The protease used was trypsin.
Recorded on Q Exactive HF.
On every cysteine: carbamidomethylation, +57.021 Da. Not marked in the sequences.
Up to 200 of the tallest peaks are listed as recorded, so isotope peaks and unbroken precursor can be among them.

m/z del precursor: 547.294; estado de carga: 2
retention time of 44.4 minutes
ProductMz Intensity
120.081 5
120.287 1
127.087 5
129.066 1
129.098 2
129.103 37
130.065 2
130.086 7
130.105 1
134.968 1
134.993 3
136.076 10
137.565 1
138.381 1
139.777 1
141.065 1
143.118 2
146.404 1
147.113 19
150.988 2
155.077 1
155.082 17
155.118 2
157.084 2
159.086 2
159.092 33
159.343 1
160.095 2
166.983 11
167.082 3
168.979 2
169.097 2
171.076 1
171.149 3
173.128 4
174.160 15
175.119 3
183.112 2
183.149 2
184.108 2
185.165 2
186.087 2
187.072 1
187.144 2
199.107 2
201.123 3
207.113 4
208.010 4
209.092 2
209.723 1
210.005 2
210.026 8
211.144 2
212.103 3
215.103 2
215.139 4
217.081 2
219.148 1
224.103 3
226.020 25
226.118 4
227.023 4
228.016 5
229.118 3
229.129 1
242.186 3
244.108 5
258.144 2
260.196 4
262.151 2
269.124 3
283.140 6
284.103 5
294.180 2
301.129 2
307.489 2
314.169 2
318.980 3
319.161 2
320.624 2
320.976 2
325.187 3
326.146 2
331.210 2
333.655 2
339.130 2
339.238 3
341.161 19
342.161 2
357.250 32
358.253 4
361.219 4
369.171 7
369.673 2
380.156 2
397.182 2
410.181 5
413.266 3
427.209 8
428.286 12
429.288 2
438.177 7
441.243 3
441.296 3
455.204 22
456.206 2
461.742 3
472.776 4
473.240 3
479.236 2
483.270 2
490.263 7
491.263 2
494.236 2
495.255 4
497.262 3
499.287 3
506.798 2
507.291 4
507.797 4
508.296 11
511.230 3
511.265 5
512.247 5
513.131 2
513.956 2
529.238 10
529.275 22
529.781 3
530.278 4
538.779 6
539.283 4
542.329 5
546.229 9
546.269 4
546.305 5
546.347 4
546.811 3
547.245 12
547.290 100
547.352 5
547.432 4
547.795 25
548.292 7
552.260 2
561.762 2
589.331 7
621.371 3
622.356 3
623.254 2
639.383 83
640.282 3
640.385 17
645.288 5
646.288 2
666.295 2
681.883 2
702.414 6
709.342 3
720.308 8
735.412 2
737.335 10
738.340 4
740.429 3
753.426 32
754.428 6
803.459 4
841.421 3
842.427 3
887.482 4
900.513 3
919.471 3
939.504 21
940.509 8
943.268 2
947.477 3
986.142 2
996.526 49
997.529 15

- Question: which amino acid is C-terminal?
  Lysine, i.e. K.

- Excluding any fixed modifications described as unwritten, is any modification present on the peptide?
  No, nothing to report.

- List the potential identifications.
  PGWNPNAPLK (confident, 99%)

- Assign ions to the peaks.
  127.087 -> a2; 129.103 -> y1-H2O; 130.086 -> y1-NH3; 130.105 -> y1-H2O M+1; 147.113 -> y1; 155.082 -> b2; 159.092 -> Imm-W; 160.095 -> Imm-W M+1; 169.097 -> int AP; 183.149 -> int PL-CO; 184.108 -> int NP-CO; 186.087 -> int NA; 211.144 -> int PL; 212.103 -> int NP; 242.186 -> y2-H2O; 244.108 -> int GW; 260.196 -> y2; 283.140 -> int PNA; 301.129 -> int WN; 326.146 -> int NPN; 339.238 -> y3-H2O; 341.161 -> b3; 342.161 -> b3 M+1; 357.250 -> y3; 358.253 -> y3 M+1; 397.182 -> int NPNA; 427.209 -> a4; 428.286 -> y4; 429.288 -> y4 M+1; 438.177 -> b4-NH3; 455.204 -> b4; 456.206 -> b4 M+1; 461.742 -> y8-NH3(2+); 538.779 -> precursor-NH3(2+); 539.283 -> precursor-NH3(2+) M+1; 542.329 -> y5; 547.290 -> precursor(2+); 547.795 -> precursor(2+) M+1; 548.292 -> precursor(2+) M+2; 552.260 -> b5; 622.356 -> y6-NH3; 639.383 -> y6; 640.385 -> y6 M+1; 666.295 -> b6; 709.342 -> a7; 720.308 -> b7-NH3; 737.335 -> b7; 738.340 -> b7 M+1; 753.426 -> y7; 754.428 -> y7 M+1; 939.504 -> y8; 940.509 -> y8 M+1; 947.477 -> b9; 996.526 -> y9; 997.529 -> y9 M+1